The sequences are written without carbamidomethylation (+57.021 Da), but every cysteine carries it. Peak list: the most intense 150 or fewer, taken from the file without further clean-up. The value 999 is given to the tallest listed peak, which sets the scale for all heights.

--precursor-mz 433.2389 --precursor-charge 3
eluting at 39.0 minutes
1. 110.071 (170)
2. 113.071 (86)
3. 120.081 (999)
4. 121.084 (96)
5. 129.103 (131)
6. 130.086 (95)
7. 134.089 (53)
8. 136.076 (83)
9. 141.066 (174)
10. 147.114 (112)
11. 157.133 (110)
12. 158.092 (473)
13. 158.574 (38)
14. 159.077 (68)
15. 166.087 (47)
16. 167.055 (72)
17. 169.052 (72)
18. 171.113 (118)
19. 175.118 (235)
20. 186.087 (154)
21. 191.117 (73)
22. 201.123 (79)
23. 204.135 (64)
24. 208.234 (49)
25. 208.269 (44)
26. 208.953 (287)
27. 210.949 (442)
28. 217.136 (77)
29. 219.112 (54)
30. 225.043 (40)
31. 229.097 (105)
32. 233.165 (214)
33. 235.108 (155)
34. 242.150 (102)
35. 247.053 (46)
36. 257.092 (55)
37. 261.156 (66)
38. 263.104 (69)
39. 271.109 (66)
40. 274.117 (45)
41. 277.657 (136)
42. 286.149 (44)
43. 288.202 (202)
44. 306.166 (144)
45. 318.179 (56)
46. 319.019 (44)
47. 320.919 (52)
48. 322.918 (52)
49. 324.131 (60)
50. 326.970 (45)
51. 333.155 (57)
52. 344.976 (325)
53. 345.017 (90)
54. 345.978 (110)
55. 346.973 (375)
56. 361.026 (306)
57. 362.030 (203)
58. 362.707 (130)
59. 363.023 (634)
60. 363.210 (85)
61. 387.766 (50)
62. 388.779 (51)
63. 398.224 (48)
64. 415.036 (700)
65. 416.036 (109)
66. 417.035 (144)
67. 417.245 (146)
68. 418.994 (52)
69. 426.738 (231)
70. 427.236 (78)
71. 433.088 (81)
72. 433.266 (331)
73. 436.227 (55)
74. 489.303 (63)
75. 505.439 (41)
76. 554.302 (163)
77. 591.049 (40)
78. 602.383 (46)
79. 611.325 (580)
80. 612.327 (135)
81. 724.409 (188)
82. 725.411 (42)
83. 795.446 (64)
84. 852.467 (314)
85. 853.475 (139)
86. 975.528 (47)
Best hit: NAFLGAIGHELR
Reliability: secure, 99%
Modified residues: none | Theoretical neutral mass: 1296.6939 Da | Matched intensity: 41% | Bonds covered: 10 of 11 | Precursor neutral mass: 1296.695 Da | Residues the ladder does not order: N1-A2
Labelled peaks: 110.071 (immonium H) | 120.081 (immonium F) | 121.084 (immonium F 13C) | 158.092 (a2) | 175.118 (y1) | 186.087 (b2) | 242.150 (internal-LGA) | 277.657 (y4++) | 288.202 (y2) | 306.166 (y5++) | 318.179 (internal-FLG) | 324.131 (internal-GHE) | 333.155 (b3) | 362.707 (y6++) | 363.210 (y6++ 13C) | 398.224 (y7++) | 417.245 (y3) | 426.738 (y8++) | 427.236 (y8++ 13C) | 554.302 (y4) | 611.325 (y5) | 612.327 (y5 13C) | 724.409 (y6) | 725.411 (y6 13C) | 795.446 (y7) | 852.467 (y8) | 853.475 (y8 13C)

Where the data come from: Enzyme used for proteolysis: trypsin. These are HCD spectra acquired on Q Exactive.